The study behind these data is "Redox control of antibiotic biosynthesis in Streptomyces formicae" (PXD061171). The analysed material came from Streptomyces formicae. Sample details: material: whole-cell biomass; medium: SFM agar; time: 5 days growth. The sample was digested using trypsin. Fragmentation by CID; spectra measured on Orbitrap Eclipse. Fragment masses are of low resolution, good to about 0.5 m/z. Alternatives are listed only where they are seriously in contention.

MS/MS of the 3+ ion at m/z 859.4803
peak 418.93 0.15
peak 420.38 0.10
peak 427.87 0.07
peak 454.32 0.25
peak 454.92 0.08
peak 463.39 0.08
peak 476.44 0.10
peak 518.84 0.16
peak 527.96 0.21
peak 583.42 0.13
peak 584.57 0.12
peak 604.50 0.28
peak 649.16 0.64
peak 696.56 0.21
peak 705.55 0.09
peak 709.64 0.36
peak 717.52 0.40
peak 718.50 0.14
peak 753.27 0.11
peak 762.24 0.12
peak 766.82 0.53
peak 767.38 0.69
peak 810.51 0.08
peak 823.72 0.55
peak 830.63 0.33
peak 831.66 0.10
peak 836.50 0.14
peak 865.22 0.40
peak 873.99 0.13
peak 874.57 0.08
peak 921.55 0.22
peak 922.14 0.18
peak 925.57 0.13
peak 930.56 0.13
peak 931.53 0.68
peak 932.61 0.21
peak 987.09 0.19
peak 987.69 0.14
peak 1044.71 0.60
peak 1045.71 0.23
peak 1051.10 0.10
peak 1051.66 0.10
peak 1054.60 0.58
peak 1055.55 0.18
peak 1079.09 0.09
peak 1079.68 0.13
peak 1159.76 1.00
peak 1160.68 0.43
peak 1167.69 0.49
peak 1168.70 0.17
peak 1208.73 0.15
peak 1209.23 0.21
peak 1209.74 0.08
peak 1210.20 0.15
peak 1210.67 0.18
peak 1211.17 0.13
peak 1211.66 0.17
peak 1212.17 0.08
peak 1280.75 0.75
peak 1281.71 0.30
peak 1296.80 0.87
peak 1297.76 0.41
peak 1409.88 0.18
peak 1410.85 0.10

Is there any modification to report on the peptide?
The answer is yes: a TMTpro tag on the N-terminus.

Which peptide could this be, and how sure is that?
(tmtpro)-DYLGTAELLHDLTLIQTSLR (high, 99%)

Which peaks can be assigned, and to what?
420.38 → b1
427.87 → b5++
476.44 → y4
583.42 → b2
604.50 → y5
649.16 → y11++
696.56 → b3 or y12-H2O++
705.55 → y12++
709.64 → b10++
717.52 → y6
718.50 → y6 iso1
762.24 → y13++
767.38 → b11++
823.72 → b12++
830.63 → y7
831.66 → y7 iso1
836.50 → b5-H2O
865.22 → b13-H2O++
873.99 → b13++
921.55 → b14-H2O++
925.57 → b6
930.56 → b14++
931.53 → y8
932.61 → y8 iso1
987.09 → b15++
1044.71 → y9
1045.71 → y9 iso1
1051.10 → b16++
1054.60 → b7
1055.55 → b7 iso1
1079.09 → y19++
1159.76 → y10
1160.68 → y10 iso1
1167.69 → b8
1168.70 → b8 iso1
1280.75 → b9
1281.71 → b9 iso1
1296.80 → y11
1297.76 → y11 iso1
1409.88 → y12
1410.85 → y12 iso1

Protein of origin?
Phosphoenolpyruvate carboxylase (ppc, A0A291Q9V6), residues 359 to 378.